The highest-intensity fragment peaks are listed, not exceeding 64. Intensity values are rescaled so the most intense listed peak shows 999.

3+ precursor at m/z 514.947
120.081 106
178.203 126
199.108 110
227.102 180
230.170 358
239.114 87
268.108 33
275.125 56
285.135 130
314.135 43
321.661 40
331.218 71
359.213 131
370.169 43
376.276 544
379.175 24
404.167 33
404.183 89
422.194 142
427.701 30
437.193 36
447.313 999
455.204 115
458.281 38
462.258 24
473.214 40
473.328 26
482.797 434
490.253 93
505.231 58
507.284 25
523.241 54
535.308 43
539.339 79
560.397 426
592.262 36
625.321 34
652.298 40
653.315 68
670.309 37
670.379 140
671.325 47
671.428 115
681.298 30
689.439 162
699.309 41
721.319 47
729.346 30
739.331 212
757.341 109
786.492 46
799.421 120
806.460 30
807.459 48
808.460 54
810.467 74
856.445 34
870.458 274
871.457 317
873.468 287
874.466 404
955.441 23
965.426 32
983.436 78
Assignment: FHHTFSPEIAK[TMT6plex]
Confidence: secure, 99%
Formula: C70[13C]4H108N17[15N]O18
Theoretical neutral mass: 1541.8194 Da
Intensity explained: 56%
Protein: Protein disulfide-isomerase A4 (Pdia4, P08003)
Labelled peaks: y1 376.28, y2 447.31, y3 560.40, y4 689.44, y5 786.49, b2 285.14, b3 422.19, b4 523.24, b5 670.31, b6 757.34, b6²⁺ 379.18, b7²⁺ 427.70, b8 983.44, y4-H2O 671.43, b3-H2O 404.18, b4-H2O 505.23, b5-H2O 652.30, b6-H2O 739.33, b6-H2O²⁺ 370.17, b8-H2O 965.43, a6 729.35, a8 955.44, int PE-CO 199.11, int PE 227.10, int HT 239.11, int HH 275.13, int SPE 314.14, int HTFS 473.21, imm. F 120.08, cleaved tag 230.17

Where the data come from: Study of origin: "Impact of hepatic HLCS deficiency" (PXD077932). Sample source (organism): Mus musculus. Sample conditions: run type: fraction series; material: liver; genotype: Hlcs floxed; time: 24 h fasted; tmt mix: eGFP-injected control and iCre-injected Hlcs liver knockout; fraction: 2. Protease: trypsin. Instrument = Orbitrap Fusion Lumos; fragmentation = HCD.